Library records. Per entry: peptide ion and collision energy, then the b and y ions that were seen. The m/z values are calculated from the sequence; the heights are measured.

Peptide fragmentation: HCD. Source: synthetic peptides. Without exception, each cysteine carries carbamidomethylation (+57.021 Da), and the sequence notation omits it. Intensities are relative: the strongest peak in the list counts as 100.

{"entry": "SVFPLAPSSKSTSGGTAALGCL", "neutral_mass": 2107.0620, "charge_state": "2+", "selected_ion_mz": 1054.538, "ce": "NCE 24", "mz": [1493.726, 887.954, 615.350, 961.488, 292.133, 462.238, 988.991, 823.923, 1564.764, 349.154, 533.275, 544.313, 1646.838, 334.176, 747.367, 1202.642, 1774.900, 431.229, 880.465, 187.108, 1575.801, 788.404, 604.312, 782.885, 908.976, 1289.674, 819.403, 1094.515, 1677.848, 1816.944], "intensity": [100, 97, 58, 56, 26, 26, 25, 23, 16, 15, 15, 15, 15, 13, 13, 10, 10, 9, 9, 8, 8, 7, 6, 6, 6, 6, 5, 5, 5, 5], "ann": ["y16", "y19++", "b6", "y20++", "y2", "y4", "b21++", "b18++", "y17", "y3", "y5", "b5", "b18", "b3", "y16++", "b12", "y19", "b4", "b19++", "b2", "b17", "b17++", "y6", "y17++", "b20++", "b13", "y9", "y12", "y18", "b20"]}

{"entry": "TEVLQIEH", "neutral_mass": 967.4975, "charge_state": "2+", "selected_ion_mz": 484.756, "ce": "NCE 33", "mz": [231.098, 156.077, 639.346, 738.414, 285.119, 398.203, 330.166, 526.262, 867.457, 320.177, 443.250], "intensity": [100, 45, 36, 36, 29, 27, 16, 16, 4, 2, 1], "ann": ["b2", "y1", "y5", "y6", "y2", "y3", "b3", "y4", "y7", "y5++", "b4"]}

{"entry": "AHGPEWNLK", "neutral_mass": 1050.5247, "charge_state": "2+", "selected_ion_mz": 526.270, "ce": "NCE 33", "mz": [209.103, 843.436, 147.113, 490.751, 560.319, 786.414, 266.125, 374.240, 792.342, 260.197, 492.220, 678.299, 905.426], "intensity": [100, 84, 43, 37, 21, 20, 18, 15, 15, 13, 7, 5, 3], "ann": ["b2", "y7", "y1", "y8++", "y4", "y6", "b3", "y3", "b7", "y2", "b5", "b6", "b8"]}

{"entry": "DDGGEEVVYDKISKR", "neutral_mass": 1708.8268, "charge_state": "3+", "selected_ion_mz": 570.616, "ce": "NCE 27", "mz": [740.394, 231.061, 618.851, 711.883, 504.795, 554.330, 683.372, 455.261, 288.083, 909.515, 797.907, 175.119, 345.104, 390.246, 631.425, 1008.584, 503.330, 746.452, 316.216, 373.730, 474.147, 603.189, 1107.652], "intensity": [100, 46, 38, 26, 21, 21, 20, 12, 8, 7, 6, 5, 5, 5, 5, 5, 4, 4, 3, 3, 2, 1, 1], "ann": ["y13++", "b2", "y10++", "y12++", "y8++", "y9++", "y11++", "y7++", "b3", "y7", "y14++", "y1", "b4", "y3", "y5", "y8", "y4", "y6", "y5++", "y6++", "b5", "b6", "y9"]}

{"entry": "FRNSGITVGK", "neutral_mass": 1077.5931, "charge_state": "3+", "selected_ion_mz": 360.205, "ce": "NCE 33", "mz": [204.134, 562.273, 404.250, 303.203, 147.113, 418.220, 304.177, 505.252, 675.357, 202.629, 281.640, 517.334, 253.130, 574.356, 152.105, 388.706], "intensity": [100, 91, 41, 26, 16, 10, 8, 7, 7, 3, 3, 3, 2, 2, 1, 1], "ann": ["y2", "b5", "y4", "y3", "y1", "b3", "b2", "b4", "b6", "y4++", "b5++", "y5", "b4++", "y6", "y3++", "b7++"]}

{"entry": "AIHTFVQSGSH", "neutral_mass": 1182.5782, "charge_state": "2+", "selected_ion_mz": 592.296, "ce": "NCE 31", "mz": [500.236, 862.405, 322.187, 156.077, 761.358, 387.162, 614.289, 423.235, 243.109, 515.221, 300.130, 999.464, 570.303, 556.778, 669.372, 185.128, 1028.516, 258.114, 941.484], "intensity": [100, 49, 45, 43, 36, 19, 19, 15, 11, 11, 10, 10, 7, 6, 5, 4, 3, 2, 2], "ann": ["y9++", "y8", "b3", "y1", "y7", "y4", "y6", "b4", "y2", "y5", "y3", "y9", "b5", "y10++", "b6", "b2", "b10", "y5++", "b9"]}